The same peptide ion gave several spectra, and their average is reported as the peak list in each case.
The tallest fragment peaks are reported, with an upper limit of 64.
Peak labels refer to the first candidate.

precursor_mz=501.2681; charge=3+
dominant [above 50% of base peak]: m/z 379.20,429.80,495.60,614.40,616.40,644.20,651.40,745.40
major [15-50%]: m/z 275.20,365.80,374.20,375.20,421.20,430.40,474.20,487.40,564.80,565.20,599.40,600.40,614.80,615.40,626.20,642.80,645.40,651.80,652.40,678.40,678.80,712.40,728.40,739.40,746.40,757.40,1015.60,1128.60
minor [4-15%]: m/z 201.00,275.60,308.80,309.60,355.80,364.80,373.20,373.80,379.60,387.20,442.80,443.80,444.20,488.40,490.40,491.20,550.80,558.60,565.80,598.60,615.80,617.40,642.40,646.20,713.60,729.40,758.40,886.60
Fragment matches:
275.20	y2
308.80	y5 2+
373.20	y6 2+
374.20	y3
379.20	b7 2+
387.20	b3
429.80	y7 2+
444.20	b8 2+
474.20	b4
487.40	y4
495.60	precursor-H2O 3+
558.60	y10 2+
564.80	b10 2+
599.40	y5-NH3
614.40	b11 2+
616.40	y5
617.40	y5 M+1
644.20	b6
651.40	y11 2+
678.40	b12 2+
728.40	y6-NH3
729.40	y6-NH3 M+1
739.40	b7-H2O
745.40	y6
746.40	y6 M+1
757.40	b7
758.40	b7 M+1
1015.60	b9
1128.60	b10
Peptide: AEWSGLLEELVQK (high)
Elemental formula: C68H108N16O22
Calculated monoisotopic mass: 1500.7824 Da
Share of listed intensity explained: 62%
Stretches of unproven order: A1-E2, G5-L6

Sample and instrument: Organism(s): Danio rerio. Spectra were acquired by CID fragmentation. The fragment scans are low resolution (about ±0.5 m/z).